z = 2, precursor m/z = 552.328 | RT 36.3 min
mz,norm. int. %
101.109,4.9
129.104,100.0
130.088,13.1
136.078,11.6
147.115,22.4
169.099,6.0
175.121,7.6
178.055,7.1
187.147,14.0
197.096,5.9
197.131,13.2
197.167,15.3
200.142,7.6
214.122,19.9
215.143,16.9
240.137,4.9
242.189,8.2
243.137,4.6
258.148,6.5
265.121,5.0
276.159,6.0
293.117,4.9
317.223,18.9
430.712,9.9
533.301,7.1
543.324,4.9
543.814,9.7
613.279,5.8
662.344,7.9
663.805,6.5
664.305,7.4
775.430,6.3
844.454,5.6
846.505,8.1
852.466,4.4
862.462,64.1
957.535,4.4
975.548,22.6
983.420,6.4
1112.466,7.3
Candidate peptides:
1) KISIETDGLK 0.99
Mods: none
Theoretical neutral mass: 1102.6234 Da
Intensity explained: 64%
Cleavages seen: 8 of 9
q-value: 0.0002
Identified fragments:
101.11,a1
129.10,y1-H2O
130.09,y1-NH3
147.12,y1
215.14,int IE-CO
242.19,b2
243.14,int IE
258.15,y5-H2O++
317.22,y3
533.30,y5
543.32,precursor-H2O++
543.81,precursor-NH3++
662.34,y6
775.43,y7
844.45,b8
862.46,y8
957.54,b9
975.55,y9

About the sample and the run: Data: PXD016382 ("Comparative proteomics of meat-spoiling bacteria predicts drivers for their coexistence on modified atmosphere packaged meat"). Recorded for this sample: material: bacterial cells; medium: meat simulation medium; time: exponential growth phase. Digestion protease: trypsin. Data were collected with HCD fragmentation on Q Exactive HF-X.